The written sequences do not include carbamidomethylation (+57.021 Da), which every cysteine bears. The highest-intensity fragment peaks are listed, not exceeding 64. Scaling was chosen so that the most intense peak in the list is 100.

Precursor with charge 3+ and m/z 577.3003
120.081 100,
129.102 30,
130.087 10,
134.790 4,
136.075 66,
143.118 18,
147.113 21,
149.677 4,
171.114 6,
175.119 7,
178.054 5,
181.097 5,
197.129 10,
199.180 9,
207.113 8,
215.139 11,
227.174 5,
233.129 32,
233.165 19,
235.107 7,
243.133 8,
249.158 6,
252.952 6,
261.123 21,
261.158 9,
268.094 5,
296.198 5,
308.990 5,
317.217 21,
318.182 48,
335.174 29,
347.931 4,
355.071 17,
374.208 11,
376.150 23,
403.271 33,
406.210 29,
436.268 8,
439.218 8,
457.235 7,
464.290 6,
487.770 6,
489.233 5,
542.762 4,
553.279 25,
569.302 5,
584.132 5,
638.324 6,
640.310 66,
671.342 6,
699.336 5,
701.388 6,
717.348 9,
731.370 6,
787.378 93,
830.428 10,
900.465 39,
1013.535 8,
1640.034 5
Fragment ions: 147.11: y1 +K | 335.17: y3 +GM | 406.21: y4 +A | 553.28: y5 +F | 640.31: y6 +S | 787.38: y7 +F | 900.47: y8 +L | 243.13: b2 +EL | 717.35: b6 | 830.43: b7 +L | 129.10: y1-H2O | 130.09: y1-NH3 | 261.12: y2-NH3 | 439.22: b4-H2O | 699.34: b6-H2O | 215.14: a2 | 199.18: int LL-CO | 207.11: int FS-CO | 227.17: int LL | 233.17: int LF-CO | 235.11: int FS | 261.16: int LF | 374.21: int PYL | 376.15: int DPY | 489.23: int DPYL | 120.08: immonium F | 136.08: immonium Y
Putative peptide: ELVDPYLLFSFAGMK [secure]
Elemental formula: C83H124N16O22S | Monoisotopic mass: 1728.8797 Da | Precursor error: -0.4 ppm | Matched intensity: 68% | Bond coverage: 9 of 14 | From protein: C2 domain-containing protein (NEMVEDRAFT_v1g50268, A7SHC0) | Residues: 210-224 | Organism: Nematostella vectensis | Measured neutral mass: 1728.879 Da

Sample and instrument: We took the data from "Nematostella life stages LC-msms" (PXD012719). The sample under study is from Nematostella vectensis. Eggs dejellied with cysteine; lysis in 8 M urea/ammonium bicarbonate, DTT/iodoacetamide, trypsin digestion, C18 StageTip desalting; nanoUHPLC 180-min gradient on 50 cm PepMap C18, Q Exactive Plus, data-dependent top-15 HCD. The protease here was trypsin. Fragments with a clear isotope pattern were recalculated as singly charged ions.